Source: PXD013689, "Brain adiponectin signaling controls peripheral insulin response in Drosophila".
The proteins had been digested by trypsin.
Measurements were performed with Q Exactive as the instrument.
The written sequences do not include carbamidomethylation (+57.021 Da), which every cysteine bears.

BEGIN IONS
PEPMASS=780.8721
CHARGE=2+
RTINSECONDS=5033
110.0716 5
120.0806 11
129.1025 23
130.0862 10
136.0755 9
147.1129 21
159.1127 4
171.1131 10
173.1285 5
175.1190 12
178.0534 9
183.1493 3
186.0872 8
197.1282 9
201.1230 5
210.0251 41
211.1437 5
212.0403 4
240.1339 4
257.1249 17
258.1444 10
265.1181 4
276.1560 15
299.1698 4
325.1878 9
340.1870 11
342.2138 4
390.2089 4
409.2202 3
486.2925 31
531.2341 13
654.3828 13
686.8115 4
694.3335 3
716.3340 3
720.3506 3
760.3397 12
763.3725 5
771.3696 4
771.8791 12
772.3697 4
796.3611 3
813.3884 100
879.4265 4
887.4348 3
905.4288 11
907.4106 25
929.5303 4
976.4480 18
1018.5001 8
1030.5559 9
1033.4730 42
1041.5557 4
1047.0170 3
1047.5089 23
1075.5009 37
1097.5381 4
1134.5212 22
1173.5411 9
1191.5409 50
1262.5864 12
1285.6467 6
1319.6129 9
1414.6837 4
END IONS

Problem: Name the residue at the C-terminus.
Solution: Arginine, i.e. R.

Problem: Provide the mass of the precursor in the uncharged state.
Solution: Result 1559.730 Da; calc: (m/z − 1.00728) × 2.

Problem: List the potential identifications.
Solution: {"LGAGAGTGYPYYNTR": "firm"}

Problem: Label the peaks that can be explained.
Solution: 813.3884 is y6+, 1191.5409 is y10+, 1033.4730 is y8+, 1134.5212 is y9+, 976.4480 is y7+, 257.1249 is internal-GAGA, 175.1190 is y1+, 1262.5864 is y11+, 171.1131 is b2+, 136.0755 is imm(Y), 1319.6129 is y12+, 1173.5411 is y10-H2O+, 186.0872 is internal-GAG, 772.3697 is prec-NH3++, 390.2089 is y3+, 299.1698 is b4+, 686.8115 is y13-H2O++, 716.3340 is y5+, 409.2202 is b6-H2O+, 796.3611 is y6-NH3+

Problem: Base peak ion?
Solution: The signal at m/z 813.3884 corresponds to y6+, namely the last 6 residues (PYYNTR), charge 1+.